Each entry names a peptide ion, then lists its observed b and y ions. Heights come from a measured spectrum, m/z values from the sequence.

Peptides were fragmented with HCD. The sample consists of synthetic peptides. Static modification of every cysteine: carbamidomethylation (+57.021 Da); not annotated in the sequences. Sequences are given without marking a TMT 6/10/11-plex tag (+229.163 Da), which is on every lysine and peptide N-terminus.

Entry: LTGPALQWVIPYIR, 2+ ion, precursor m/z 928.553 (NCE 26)
175.119;440 y1,
288.203;50 y2,
343.254;989 b1,
444.302;579 b2,
451.266;30 y3,
501.323;480 b3,
548.319;999 y4,
661.403;250 y5,
669.413;150 b5,
678.395;30 y11^2,
757.430;50 y13^2,
760.472;110 y6,
782.497;290 b6,
910.556;360 b7,
946.551;240 y7,
1074.609;280 y8,
1096.635;170 b8,
1187.693;110 y9,
1195.704;330 b9,
1258.731;40 y10,
1308.788;829 b10,
1355.783;270 y11,
1412.805;440 y12,
1513.853;649 y13,
1568.904;40 b12,
1681.988;100 b13

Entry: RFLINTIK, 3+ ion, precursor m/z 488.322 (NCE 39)
193.639;220 b1^2,
267.173;160 b2^2,
323.716;190 b3^2,
376.276;999 y1,
380.258;70 b4^2,
386.271;110 b1,
437.279;240 b5^2,
487.803;140 b6^2,
489.360;410 y2,
533.340;50 b2,
544.345;30 b7^2,
590.407;270 y3,
646.424;150 b3,
704.450;250 y4,
759.508;80 b4,
817.534;60 y5,
873.551;130 b5,
974.598;80 b6,
1077.687;20 y7,
1087.682;40 b7

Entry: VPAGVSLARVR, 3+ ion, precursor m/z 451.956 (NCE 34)
175.119;250 y1,
251.166;20 y4^2,
274.187;40 y2,
307.708;20 y5^2,
329.239;360 b1,
351.224;80 y6^2,
400.759;20 y7^2,
429.269;30 y8^2,
430.288;30 y3,
464.788;30 y9^2,
497.328;60 b3,
501.326;60 y4,
513.314;999 y10^2,
540.840;210 b9^2,
554.350;509 b4,
614.410;40 y5,
653.418;120 b5,
701.442;110 y6,
740.450;80 b6,
853.534;10 b7,
928.569;10 y9,
1025.621;10 y10

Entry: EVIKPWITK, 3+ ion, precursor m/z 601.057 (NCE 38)
359.213;466 b1,
376.276;400 y1,
458.281;333 b2,
464.815;932 b4^2,
477.323;533 y2,
571.365;266 b3,
590.407;333 y3,
606.381;333 b6^2,
615.902;333 y6^2,
662.923;266 b7^2,
672.444;200 y7^2,
713.447;133 b8^2,
721.979;333 y8^2,
776.487;133 y4,
873.540;999 y5,
928.623;67 b4

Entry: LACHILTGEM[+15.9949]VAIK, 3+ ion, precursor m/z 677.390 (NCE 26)
343.254;33 b1,
356.194;524 b4^2,
376.276;540 y1,
403.754;49 y5^2,
412.736;688 b5^2,
414.291;16 b2,
469.278;524 b6^2,
489.360;540 y2,
496.786;33 y7^2,
519.802;311 b7^2,
547.310;98 y8^2,
548.313;131 b8^2,
560.397;901 y3,
574.322;65 b3,
603.852;131 y9^2,
612.834;573 b9^2,
659.465;377 y4,
686.352;999 b10^2,
711.381;295 b4,
728.923;16 y11^2,
735.886;672 b11^2,
771.404;508 b12^2,
806.501;197 y5,
824.465;213 b5,
827.947;131 b13^2,
935.543;65 y6,
937.549;262 b6,
992.565;311 y7,
1038.597;82 b7,
1093.612;246 y8,
1095.618;49 b8,
1206.697;131 y9,
1224.661;65 b9

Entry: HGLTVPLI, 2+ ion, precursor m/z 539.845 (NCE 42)
132.102;60 y1,
245.186;300 y2,
319.695;170 b4^2,
342.239;270 y3,
367.229;340 b1,
369.229;40 b5^2,
424.251;410 b2,
537.335;709 b3,
638.382;999 b4,
737.451;330 b5

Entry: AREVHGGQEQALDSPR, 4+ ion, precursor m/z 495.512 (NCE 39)
175.119;150 y1,
229.158;10 b2^2,
272.172;150 y2,
274.831;70 b5^3,
293.679;30 b3^2,
293.838;60 b6^3,
312.845;100 b7^3,
343.213;30 b4^2,
355.531;210 b8^3,
359.204;929 y3,
398.546;390 b9^3,
411.743;270 b5^2,
440.254;150 b6^2,
441.232;140 b10^3,
464.911;40 b11^3,
468.764;490 b7^2,
474.231;889 y4,
532.794;999 b8^2,
586.351;20 b3,
587.315;539 y5,
597.315;899 b9^2,
658.352;430 y6,
661.344;480 b10^2,
685.419;20 b4,
696.863;120 b11^2,
786.410;40 y7,
822.478;20 b5,
936.521;10 b7

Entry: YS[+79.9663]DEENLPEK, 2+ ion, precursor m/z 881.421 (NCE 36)
376.276;579 y1,
393.234;260 b1,
505.318;100 y2,
560.232;10 b2,
602.371;999 y3,
675.259;40 b3,
715.455;140 y4,
829.498;60 y5,
958.541;30 y6,
1047.387;30 b6,
1087.583;60 y7,
1202.610;10 y8

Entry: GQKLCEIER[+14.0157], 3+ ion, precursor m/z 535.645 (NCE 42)
189.135;999 y1,
287.192;90 b1,
318.177;40 y2,
386.758;190 b3^2,
415.250;100 b2,
431.261;170 y3,
443.300;220 b4^2,
523.315;210 b5^2,
560.304;50 y4,
587.836;619 b6^2,
595.842;60 y7^2,
644.378;120 b7^2,
659.871;30 y8^2,
708.900;110 b8^2,
720.334;110 y5,
833.419;80 y6